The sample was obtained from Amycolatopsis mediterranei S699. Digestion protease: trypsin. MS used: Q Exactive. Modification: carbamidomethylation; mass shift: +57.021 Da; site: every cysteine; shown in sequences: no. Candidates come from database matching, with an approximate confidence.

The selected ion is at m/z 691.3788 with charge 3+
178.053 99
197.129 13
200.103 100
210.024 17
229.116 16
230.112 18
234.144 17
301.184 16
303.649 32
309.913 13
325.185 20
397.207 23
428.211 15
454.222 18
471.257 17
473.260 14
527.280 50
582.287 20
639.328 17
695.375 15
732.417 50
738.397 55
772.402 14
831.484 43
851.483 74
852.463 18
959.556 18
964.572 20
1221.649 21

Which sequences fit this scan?
AQIDVPVQEQLIVELYSK, high, 99%

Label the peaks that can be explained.
234.14	y2
397.21	y3
639.33	y5
738.40	y6
851.48	y7
964.57	y8
200.10	b2
428.21	b4
527.28	b5
1221.65	b11
197.13	VP internal
229.12	ID internal
325.19	PVQ internal
582.29	PVQEQ internal
Further peaks fit a co-eluting peptide: VHHVVAELTQQVETTLLR/3 at m/z 691.72, with b4 473.26, y6 732.42, b7 772.40, y7 831.48